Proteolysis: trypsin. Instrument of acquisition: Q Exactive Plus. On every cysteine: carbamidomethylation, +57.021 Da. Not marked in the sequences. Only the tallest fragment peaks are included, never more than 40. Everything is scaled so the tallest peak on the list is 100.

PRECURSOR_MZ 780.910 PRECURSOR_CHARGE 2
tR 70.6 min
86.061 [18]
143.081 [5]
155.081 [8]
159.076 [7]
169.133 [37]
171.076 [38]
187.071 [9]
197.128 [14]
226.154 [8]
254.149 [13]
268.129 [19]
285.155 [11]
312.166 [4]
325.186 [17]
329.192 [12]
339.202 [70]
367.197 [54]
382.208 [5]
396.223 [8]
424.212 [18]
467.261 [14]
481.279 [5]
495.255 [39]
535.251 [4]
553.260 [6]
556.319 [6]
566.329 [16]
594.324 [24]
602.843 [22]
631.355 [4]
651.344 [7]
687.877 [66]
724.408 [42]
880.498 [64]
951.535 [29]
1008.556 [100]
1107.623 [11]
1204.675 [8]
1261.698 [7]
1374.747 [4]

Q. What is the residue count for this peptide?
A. 18 amino acid residues.

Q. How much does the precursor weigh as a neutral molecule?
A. 1559.805 Da, the result of (m/z minus 1.00728) times 2.

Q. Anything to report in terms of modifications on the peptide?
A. Yes, the peptide carries oxidation on P3.

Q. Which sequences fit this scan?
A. GEP[Oxidation]GPVGAVGPAGAVGPR
Probability: 90%

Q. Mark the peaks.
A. 1008.556 -> y12, 687.877 -> y16^2, 880.498 -> y10, 367.197 -> int. P[Oxidation]GPV, 724.408 -> y8, 495.255 -> int. P[Oxidation]GPVGA, 171.076 -> int. P[Oxidation]G, 169.133 -> int. PV-28, 951.535 -> y11, 594.324 -> y14-17^2, 602.843 -> y14^2, 268.129 -> int. P[Oxidation]GP, 325.186 -> int. PVGA, 197.128 -> int. PV, 254.149 -> int. GPV, 329.192 -> y3, 1107.623 -> y13, 285.155 -> int. GAVG, 187.071 -> b2, 396.223 -> int. PAGAV, 1204.675 -> y14, 155.081 -> int. GP, 159.076 -> a2, 1261.698 -> y15, 553.260 -> b6, 556.319 -> y6, 143.081 -> int. P[Oxidation]G-28, 481.279 -> int. PVGAVG, 631.355 -> y15^2, 312.166 -> y3-17, 535.251 -> b6-18, 1374.747 -> y16

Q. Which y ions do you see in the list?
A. y3, y6, y8, y10, y11, y12, y13, y14, y15 and y16.

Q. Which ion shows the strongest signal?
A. For m/z 1008.556, the assignment is y12: the last 12 residues (GAVGPAGAVGPR), charge 1+.

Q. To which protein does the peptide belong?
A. Collagen type I alpha 2 chain (COL1A2, A0A452G3V6, Capra hircus), residues 741 to 758 (other genes whose proteins hold it: 6).

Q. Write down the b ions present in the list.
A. b2 and b6.